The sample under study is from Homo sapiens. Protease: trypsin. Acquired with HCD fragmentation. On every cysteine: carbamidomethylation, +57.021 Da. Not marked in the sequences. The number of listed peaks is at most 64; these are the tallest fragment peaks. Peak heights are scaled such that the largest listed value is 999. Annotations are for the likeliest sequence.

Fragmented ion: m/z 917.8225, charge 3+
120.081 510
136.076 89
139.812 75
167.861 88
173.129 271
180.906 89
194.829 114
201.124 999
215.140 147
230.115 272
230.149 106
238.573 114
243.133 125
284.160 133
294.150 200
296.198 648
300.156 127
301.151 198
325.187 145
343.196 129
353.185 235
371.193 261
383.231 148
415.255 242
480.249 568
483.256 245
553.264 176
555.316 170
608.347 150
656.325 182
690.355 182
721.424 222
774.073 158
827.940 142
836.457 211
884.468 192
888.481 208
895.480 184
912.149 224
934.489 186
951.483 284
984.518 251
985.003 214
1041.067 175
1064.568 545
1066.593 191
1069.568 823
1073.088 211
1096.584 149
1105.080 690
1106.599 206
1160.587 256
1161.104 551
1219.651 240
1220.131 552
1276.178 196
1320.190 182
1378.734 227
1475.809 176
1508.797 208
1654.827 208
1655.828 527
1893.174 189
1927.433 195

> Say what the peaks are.
120.08	immonium F
173.13	a2
201.12	b2
215.14	LT internal
230.12	TQ internal
230.15	y2-CH4SO
243.13	LE internal
294.15	y2
296.20	b3-H2O
300.16	GLE internal
301.15	TQA internal
371.19	AGLE internal
415.26	b4
480.25	y4
608.35	y5
721.42	y6
836.46	y7
884.47	y15^2
895.48	b9-H2O
912.15	prec-NH3^3
951.48	y8
1064.57	y9
1069.57	y19^2
1073.09	y20-CH4SO^2
1105.08	y20^2
1160.59	y21-NH3^2
1219.65	y22^2
1276.18	y23^2
1378.73	y12
1654.83	y14

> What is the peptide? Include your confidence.
ISLTQAGLEALFESNLLDDLKSVM[Oxidation]K - firm, 99%